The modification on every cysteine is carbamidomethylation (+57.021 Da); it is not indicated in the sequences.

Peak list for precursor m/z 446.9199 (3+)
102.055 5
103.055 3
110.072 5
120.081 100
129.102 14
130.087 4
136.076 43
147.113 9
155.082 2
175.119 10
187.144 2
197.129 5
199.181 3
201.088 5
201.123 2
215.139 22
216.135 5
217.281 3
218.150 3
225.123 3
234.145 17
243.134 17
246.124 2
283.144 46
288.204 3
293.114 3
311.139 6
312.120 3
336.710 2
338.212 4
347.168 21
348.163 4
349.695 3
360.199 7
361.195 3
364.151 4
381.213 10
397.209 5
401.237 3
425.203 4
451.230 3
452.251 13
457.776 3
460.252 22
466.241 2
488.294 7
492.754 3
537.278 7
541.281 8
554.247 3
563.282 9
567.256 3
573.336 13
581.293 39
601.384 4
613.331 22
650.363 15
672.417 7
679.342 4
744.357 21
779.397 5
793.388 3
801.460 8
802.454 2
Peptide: LQ[Ammonia-loss]AEIEALKGQR
ID confidence: 0.40
Fragment matches: imm(E) (102.055), y1 (175.119), a2 (197.129), b2 (225.123), y6^2+ (336.710), y3 (360.199), a4 (397.209), y7^2+ (401.237), b4 (425.203), y8^2+ (457.776), y4 (488.294), y5 (601.384), y11^2+ (613.331), y6 (672.417), y7 (801.460)

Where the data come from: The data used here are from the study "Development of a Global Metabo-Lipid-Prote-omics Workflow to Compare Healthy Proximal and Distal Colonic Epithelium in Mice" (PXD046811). The sample was taken from Mus musculus. Sample details: genotype: wild type; health: healthy. Digestion of the proteins employed trypsin. Instrument: Q Exactive HF-X; fragmentation: HCD.